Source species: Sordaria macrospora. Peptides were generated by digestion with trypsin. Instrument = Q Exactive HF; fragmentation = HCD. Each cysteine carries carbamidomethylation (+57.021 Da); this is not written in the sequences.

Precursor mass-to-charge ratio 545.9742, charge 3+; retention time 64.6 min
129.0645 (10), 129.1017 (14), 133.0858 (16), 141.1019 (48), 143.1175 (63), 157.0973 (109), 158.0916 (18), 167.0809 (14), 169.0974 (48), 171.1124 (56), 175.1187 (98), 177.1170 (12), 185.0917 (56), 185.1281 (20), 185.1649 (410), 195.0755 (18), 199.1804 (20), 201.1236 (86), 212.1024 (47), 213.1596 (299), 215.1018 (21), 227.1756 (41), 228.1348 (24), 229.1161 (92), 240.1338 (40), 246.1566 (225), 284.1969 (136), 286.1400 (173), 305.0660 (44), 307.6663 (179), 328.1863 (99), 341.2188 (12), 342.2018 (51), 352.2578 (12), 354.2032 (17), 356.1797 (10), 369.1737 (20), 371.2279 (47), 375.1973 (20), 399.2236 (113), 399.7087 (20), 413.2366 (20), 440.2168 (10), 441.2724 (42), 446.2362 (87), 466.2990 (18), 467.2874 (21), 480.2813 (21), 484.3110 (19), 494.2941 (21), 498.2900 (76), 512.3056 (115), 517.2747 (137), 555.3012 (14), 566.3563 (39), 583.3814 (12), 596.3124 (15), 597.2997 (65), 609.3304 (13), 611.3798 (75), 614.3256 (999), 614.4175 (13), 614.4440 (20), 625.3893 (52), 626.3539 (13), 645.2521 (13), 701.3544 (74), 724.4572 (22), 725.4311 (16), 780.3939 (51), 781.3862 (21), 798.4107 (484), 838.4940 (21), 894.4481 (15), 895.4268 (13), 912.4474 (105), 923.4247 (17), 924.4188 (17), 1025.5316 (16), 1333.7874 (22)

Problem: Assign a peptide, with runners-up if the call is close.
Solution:
1) VLAVDLLNPSPAAEAR, probability 99%

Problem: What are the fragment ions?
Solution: 175.12 y(1) | 246.16 y(2) | 375.20 y(3) | 446.24 y(4) | 517.27 y(5) | 614.33 y(6) | 307.67 y(6)++ | 701.35 y(7) | 798.41 y(8) | 399.71 y(8)++ | 912.45 y(9) | 1025.53 y(10) | 213.16 b(2) | 284.20 b(3) | 498.29 b(5) | 611.38 b(6) | 724.46 b(7) | 838.49 b(8) | 158.09 y(1)-NH3 | 596.31 y(6)-H2O | 597.30 y(6)-NH3 | 780.39 y(8)-H2O | 781.39 y(8)-NH3 | 894.45 y(9)-H2O | 895.43 y(9)-NH3 | 480.28 b(5)-H2O | 185.16 a(2) | 583.38 a(6) | 141.10 int PA-CO | 143.12 int AV-CO | 157.10 int PS-CO | 167.08 int PS-H2O | 169.10 int PA | 171.11 int AV | 185.09 int PS | 185.13 int LA | 199.18 int LL-CO | 201.12 int DL-CO | 212.10 int NP | 215.10 int VD | 227.18 int LL | 228.13 int LN | 229.12 int DL | 240.13 int PAA | 286.14 int AVD | 328.19 int VDL | 341.22 int LLN | 342.20 int DLL | 369.17 int PAAE | 399.22 int LAVD | 440.22 int PAAEA | 441.27 int VDLL

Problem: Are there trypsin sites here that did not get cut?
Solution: No missed sites.